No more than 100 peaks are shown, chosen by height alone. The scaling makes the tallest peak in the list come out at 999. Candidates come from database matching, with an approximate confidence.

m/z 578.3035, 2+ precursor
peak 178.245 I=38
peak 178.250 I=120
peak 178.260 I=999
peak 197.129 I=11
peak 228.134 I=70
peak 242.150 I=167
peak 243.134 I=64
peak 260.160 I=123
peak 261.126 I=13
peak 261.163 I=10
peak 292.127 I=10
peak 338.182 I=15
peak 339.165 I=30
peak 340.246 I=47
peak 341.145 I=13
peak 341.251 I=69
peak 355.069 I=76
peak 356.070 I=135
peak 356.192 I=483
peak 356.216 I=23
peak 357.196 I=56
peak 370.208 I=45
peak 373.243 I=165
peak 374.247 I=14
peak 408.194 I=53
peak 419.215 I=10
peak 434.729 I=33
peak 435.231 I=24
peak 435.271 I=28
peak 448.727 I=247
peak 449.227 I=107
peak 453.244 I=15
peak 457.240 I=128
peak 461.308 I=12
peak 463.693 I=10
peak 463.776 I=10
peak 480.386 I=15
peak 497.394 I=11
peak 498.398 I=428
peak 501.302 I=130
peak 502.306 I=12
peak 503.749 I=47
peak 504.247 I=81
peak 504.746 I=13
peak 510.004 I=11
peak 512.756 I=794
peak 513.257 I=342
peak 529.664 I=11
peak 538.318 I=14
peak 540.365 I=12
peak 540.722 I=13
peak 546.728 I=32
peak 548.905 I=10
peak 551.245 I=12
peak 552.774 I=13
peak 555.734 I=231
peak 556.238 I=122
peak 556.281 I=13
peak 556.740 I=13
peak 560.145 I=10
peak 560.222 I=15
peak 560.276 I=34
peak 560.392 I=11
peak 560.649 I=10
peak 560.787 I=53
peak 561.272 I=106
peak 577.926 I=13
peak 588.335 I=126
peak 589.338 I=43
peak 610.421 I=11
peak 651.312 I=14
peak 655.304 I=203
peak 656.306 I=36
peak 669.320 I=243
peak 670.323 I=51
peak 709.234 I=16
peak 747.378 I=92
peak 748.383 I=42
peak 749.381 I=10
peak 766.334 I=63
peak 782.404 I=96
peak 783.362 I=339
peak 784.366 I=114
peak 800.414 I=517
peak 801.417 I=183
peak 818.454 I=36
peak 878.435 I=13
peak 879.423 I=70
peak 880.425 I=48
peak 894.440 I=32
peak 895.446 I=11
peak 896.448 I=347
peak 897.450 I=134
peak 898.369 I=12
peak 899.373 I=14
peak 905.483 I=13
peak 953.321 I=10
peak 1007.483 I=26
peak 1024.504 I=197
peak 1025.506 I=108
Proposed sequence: LNQPDSQLQL
ID confidence: very strong, 99%
Calculated mass: 1154.5932 Da | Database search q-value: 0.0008 | Protein: Alpha-1-antitrypsin (SERPINA1, P01009) | Position in protein: 127-136 | Observed mass: 1154.592 Da | Residues the ladder does not order: L1-N2
Labelled peaks: 228.134 is b2, 242.150 is y2-H2O, 243.134 is y2-NH3, 260.160 is y2, 261.163 is y2 iso1, 338.182 is b3-H2O, 339.165 is b3-NH3, 341.145 is QPD internal, 356.192 is b3, 356.216 is y3-NH3, 357.196 is b3 iso1, 370.208 is QLQ internal, 373.243 is y3, 374.247 is y3 iso1, 453.244 is b4, 457.240 is SQLQ internal, 501.302 is y4, 502.306 is y4 iso1, 551.245 is b5-NH3, 588.335 is y5, 589.338 is y5 iso1, 655.304 is b6, 656.306 is b6 iso1, 669.320 is PDSQLQ internal, 670.323 is PDSQLQ internal iso1, 766.334 is b7-NH3, 782.404 is y7-H2O, 783.362 is b7, 784.366 is b7 iso1, 800.414 is y7, 801.417 is y7 iso1, 878.435 is b8-H2O, 879.423 is b8-NH3, 880.425 is b8-NH3 iso1, 896.448 is b8, 897.450 is b8 iso1, 1007.483 is b9-NH3, 1024.504 is b9, 1025.506 is b9 iso1

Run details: organism=Homo sapiens. Recorded for this sample: material: brain tumor tissue; clinical group: medulloblastoma; extract: HLA class I immunoprecipitation (W6/32). Was there a digestion step? No, the peptides were measured without protease treatment. Which instrument and fragmentation? Orbitrap Fusion Lumos and CID.